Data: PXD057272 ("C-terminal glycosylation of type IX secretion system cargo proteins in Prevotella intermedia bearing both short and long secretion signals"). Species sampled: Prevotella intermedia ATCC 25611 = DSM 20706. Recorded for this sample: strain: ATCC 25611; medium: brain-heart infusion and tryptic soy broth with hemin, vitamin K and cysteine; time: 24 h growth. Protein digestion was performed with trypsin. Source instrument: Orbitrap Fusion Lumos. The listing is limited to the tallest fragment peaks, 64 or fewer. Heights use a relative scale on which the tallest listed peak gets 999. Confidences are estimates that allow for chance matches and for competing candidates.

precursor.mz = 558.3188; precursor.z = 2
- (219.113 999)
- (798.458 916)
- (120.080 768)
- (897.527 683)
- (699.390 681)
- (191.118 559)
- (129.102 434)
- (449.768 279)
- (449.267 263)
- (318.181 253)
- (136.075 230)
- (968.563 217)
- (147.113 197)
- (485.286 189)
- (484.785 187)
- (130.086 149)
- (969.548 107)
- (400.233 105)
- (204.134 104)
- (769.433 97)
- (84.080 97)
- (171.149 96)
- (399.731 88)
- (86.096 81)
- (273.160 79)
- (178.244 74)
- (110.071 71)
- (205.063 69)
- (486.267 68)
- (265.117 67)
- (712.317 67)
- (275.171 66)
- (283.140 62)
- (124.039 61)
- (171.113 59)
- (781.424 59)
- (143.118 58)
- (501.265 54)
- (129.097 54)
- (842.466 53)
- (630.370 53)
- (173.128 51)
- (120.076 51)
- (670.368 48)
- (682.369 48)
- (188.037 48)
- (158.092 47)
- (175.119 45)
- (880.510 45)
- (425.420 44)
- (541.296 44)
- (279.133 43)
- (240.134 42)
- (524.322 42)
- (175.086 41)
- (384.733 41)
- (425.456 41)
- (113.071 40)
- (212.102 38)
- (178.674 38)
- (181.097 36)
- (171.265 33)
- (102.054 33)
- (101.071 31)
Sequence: FAVVGRPNAGK [99%]
PTMs: none; Chemical formula: C50H82N16O13; Mass error: -1.5 ppm; Bonds covered: 8 of 10; Taxon: Prevotella intermedia; Precursor neutral mass: 1114.623 Da; Stretches of unproven order: G5-R6, P7-N8
What each peak is:
immonium K-NH3	84.080
immonium F	120.080
y1-H2O	129.102
y1-NH3	130.086
internal-AV-CO	143.118
y1	147.113
internal-AV	171.113
a2	191.118
y2	204.134
internal-PN	212.102
b2	219.113
y3	275.171
internal-PNA	283.140
b3	318.181
y8++	399.731
y9++	449.267
y9++ 13C	449.768
y10++	484.785
y10++ 13C	485.286
y5	486.267
b6	630.370
y7-NH3	682.369
y7	699.390
y8-NH3	781.424
y8	798.458
y9	897.527
y10	968.563